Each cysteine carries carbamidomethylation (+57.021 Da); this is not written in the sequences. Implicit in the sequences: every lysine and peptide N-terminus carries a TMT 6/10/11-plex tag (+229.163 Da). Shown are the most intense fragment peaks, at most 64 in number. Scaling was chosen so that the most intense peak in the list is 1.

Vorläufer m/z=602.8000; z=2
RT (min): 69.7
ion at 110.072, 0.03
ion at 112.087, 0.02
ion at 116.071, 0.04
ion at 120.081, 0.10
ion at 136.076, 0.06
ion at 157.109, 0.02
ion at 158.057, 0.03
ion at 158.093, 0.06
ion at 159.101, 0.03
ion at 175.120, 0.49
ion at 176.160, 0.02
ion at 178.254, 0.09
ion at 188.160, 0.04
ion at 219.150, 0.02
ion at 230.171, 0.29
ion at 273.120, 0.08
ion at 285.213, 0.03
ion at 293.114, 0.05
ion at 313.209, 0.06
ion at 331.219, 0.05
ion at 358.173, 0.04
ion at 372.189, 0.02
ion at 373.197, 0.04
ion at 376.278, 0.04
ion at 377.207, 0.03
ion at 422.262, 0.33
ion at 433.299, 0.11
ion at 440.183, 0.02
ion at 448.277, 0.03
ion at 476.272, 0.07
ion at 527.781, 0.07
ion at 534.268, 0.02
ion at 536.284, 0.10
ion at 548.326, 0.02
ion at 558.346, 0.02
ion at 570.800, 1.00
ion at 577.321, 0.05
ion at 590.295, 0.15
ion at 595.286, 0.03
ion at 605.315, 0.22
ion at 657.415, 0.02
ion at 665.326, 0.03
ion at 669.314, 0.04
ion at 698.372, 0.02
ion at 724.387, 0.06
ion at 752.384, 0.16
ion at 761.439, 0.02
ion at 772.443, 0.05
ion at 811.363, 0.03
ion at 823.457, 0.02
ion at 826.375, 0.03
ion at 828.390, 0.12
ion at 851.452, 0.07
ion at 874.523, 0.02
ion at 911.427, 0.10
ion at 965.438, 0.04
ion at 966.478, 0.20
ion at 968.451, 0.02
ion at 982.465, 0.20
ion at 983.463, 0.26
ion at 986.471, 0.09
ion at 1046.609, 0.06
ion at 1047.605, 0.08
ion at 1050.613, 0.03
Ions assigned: [(175.12, "y1"), (536.28, "y4"), (665.33, "y5"), (828.39, "y6"), (377.21, "b1"), (669.31, "b3"), (157.11, "y1-H2O"), (158.09, "y1-NH3"), (273.12, "y2-NH3"), (372.19, "y3-NH3"), (811.36, "y6-NH3"), (476.27, "b2-CH4SO"), (605.32, "b3-CH4SO"), (752.38, "b4-CH4SO"), (851.45, "b5-CH4SO"), (966.48, "b6-CH4SO"), (570.80, "precursor-CH4SO^2+"), (440.18, "int YEF"), (112.09, "immonium R-NH3"), (120.08, "immonium F"), (136.08, "immonium Y"), (230.17, "tag ion")]
Likeliest peptide: M[Oxidation]YEFVDR (almost certain, 99%)
Elemental formula: C51[13C]4H82N11[15N]O16S
From protein: Large ribosomal subunit protein uL5 (rplE, B8G1X8)
Protein positions: 96-102
Organism: Desulfitobacterium hafniense

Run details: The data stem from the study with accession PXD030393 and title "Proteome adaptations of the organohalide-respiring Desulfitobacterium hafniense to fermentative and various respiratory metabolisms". The analysed material came from Desulfitobacterium hafniense DCB-2. Conditions of this sample: strain: DCB-2; material: cells; extract: OFF-Gel peptide fraction; fraction: 03. Protease for the digest: trypsin. Data were collected with HCD fragmentation on Orbitrap Fusion Lumos.